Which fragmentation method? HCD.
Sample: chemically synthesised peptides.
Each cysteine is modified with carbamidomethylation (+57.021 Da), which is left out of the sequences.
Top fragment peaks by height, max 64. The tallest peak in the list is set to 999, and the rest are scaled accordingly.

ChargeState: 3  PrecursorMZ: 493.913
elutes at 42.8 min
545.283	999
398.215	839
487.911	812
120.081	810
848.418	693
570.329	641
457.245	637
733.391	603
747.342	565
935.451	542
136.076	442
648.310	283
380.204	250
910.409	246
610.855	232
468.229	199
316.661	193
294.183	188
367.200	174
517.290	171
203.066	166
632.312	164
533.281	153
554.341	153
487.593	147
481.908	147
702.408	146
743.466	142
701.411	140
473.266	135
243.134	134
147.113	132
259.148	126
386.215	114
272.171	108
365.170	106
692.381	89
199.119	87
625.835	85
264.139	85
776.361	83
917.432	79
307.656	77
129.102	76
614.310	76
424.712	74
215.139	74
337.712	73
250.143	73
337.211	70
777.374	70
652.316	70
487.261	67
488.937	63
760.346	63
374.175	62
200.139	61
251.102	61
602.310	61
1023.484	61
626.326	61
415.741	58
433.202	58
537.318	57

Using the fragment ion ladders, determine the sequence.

Precursor m/z 493.913, charge 3+, neutral mass 1478.717 Da.

y-ion series, C-terminus onward, starting at 19.018 (water plus a proton):
y1 147.113: +128.095 = K
y2 294.183: +147.070 = F
y3 457.245: +163.062 = Y
y4 570.329: +113.084 = L/I
y5 733.391: +163.062 = Y
y6 848.418: +115.027 = D
y7 935.451: +87.033 = S
From the final y ion to the whole peptide (MH+): 544.27 = an unresolved gap

Series: b; read from: N-terminus; start: a proton (1.007):
b 398.215: +397.208 = an unresolved gap
b 545.283: +147.068 = F
b 632.312: +87.029 = S
b 747.342: +115.030 = D
b 910.409: +163.067 = Y
b 1023.484: +113.075 = L/I
Subtracting water and the last b ion from MH+: 438.23 = an unresolved gap

Together the steps give <397.208>FSDYLYFK, with each open stretch written as its mass. Any L could be I.

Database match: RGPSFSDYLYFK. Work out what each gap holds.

397.208: RGPS, 397.207 by calculation
The peptide's calculated mass is 1478.719 Da.

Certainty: high
Fragment assignments:
  120.08 imm(F)
  129.10 y1-H2O
  136.08 imm(Y)
  147.11 y1
  203.07 int SD
  264.14 b5-H2O++
  294.18 y2
  307.66 b6-H2O++
  316.66 b6++
  365.17 b7-H2O++
  367.20 y5++
  374.18 b7++
  380.20 b4-H2O
  398.22 b4
  424.71 y6++
  457.25 y3
  468.23 y7++
  487.91 precursor-H2O+++
  517.29 a5
  545.28 b5
  570.33 y4
  614.31 b6-H2O
  632.31 b6
  733.39 y5
  747.34 b7
  848.42 y6
  910.41 b8
  917.43 y7-H2O
  935.45 y7
  1023.48 b9